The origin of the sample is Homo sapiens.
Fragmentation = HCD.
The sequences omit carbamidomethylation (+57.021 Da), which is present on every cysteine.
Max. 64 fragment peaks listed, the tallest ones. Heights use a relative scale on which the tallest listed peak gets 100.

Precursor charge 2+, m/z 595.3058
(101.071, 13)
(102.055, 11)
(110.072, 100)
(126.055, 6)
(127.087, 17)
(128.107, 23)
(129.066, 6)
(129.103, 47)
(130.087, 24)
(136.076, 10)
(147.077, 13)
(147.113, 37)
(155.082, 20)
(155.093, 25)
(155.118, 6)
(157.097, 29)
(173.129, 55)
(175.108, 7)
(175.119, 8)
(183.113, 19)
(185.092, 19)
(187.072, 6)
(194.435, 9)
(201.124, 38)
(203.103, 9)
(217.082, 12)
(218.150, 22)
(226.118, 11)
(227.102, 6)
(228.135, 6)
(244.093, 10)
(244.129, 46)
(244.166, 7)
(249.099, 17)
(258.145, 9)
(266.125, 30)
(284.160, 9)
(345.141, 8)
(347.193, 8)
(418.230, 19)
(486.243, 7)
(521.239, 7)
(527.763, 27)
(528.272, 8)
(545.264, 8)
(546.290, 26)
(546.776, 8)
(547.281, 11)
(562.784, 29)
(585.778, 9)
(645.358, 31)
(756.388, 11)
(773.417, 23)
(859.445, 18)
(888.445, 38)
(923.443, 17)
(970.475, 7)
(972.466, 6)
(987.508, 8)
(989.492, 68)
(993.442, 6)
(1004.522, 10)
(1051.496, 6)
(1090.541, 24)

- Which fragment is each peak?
  Imm-Q: 101.07
Imm-E: 102.06
y1-H2O: 129.10
y1-NH3: 130.09
y1: 147.11
a2: 173.13
internal TT-CO: 175.11
b2-H2O: 183.11
internal TT-H2O: 185.09
b2: 201.12
internal TT: 203.10
internal TD: 217.08
y2: 218.15
internal QV: 228.14
internal DQ: 244.09
b3-H2O: 284.16
internal TDQ: 345.14
y3: 347.19
y4: 418.23
y9-H2O++: 486.24
b5: 545.26
y5: 546.29
y6: 645.36
y7-NH3: 756.39
y7: 773.42
y8: 888.45
b9: 972.47
y9: 989.49
y10: 1090.54

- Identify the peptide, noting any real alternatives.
  VTTDQVQAEAK, near certain, 99%

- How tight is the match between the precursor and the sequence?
  The expected m/z is 595.3066, making the error -1.3 ppm.